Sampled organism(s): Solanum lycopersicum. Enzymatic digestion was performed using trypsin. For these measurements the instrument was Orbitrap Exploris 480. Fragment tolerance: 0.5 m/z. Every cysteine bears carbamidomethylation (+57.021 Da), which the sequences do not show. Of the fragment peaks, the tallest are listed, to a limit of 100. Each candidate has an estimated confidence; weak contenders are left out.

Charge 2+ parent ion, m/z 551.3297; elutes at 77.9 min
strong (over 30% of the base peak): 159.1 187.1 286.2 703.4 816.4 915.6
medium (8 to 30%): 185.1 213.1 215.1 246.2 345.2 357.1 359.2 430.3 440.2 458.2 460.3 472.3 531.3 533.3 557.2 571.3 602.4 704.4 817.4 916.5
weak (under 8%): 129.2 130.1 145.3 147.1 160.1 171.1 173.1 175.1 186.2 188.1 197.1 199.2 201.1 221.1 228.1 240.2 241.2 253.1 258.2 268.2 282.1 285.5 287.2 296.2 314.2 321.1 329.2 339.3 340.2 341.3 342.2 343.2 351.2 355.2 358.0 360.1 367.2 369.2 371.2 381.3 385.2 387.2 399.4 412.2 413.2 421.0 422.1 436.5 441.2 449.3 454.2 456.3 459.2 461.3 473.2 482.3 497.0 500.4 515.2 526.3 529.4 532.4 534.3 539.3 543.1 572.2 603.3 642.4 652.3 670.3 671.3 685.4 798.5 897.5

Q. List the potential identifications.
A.
* SVVITAADVVK (confidence 99%)

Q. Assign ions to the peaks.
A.
147.1 y1
246.2 y2
345.2 y3
460.3 y4
531.3 y5
602.4 y6
703.4 y7
816.4 y8
915.6 y9
458.2 y9++
187.1 b2
286.2 b3
500.4 b5
571.3 b6
642.4 b7
129.2 y1-H2O
228.1 y2-H2O
685.4 y7-H2O
798.5 y8-H2O
897.5 y9-H2O
268.2 b3-H2O
381.3 b4-H2O
482.3 b5-H2O
159.1 a2
258.2 a3
472.3 a5
461.3 y4 13C
532.4 y5 13C
572.2 b6 13C
603.3 y6 13C
704.4 y7 13C
817.4 y8 13C
916.5 y9 13C

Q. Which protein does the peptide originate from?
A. 11-beta-hydroxysteroid dehydrogenase-like 5 (A0A3Q7HRU7), residues 99 to 109.

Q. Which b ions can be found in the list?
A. b2, b3, b5, b6 and b7.

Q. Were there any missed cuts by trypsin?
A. None.